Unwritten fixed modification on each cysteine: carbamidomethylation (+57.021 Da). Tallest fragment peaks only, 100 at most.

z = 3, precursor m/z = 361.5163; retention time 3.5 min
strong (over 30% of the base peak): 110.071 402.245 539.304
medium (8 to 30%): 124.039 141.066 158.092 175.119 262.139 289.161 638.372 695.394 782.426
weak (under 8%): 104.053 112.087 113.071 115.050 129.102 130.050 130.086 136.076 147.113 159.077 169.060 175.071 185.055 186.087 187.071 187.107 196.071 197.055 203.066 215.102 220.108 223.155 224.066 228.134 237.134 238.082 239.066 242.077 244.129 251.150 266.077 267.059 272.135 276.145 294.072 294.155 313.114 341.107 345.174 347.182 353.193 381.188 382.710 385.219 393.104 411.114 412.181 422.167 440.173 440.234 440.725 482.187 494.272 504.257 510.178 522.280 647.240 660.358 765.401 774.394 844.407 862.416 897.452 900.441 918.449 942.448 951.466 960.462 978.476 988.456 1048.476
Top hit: NADSGVHLNR (0.99)
Calculated monoisotopic mass: 1081.5265 Da
Precursor error: +0.6 ppm
Intensity explained: 69%
Bonds covered: 8 of 9
Neutral mass: 1081.527 Da
Annotation:
110.071,H immonium
112.087,R-NH3 immonium
158.092,a2+
159.077,int. AD-CO
169.060,b2-NH3+
175.071,int. DS-CO
175.119,y1+
185.055,int. DS-H2O
186.087,b2+
187.071,int. AD
203.066,int. DS
223.155,int. HL-CO
228.134,int. LN
237.134,int. VH
244.129,int. SGV
251.150,int. HL
272.135,y2-NH3+
289.161,y2+
294.155,int. GVH
381.188,int. SGVH
382.710,y7-H2O++
385.219,y3-NH3+
402.245,y3+
522.280,y4-NH3+
539.304,y4+
638.372,y5+
695.394,y6+
765.401,y7-NH3+
782.426,y7+
897.452,y8+
951.466,y9-NH3+

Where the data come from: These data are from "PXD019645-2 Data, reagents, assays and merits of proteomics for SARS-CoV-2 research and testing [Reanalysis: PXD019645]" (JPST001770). Protease used: trypsin. MS used: Orbitrap Fusion Lumos.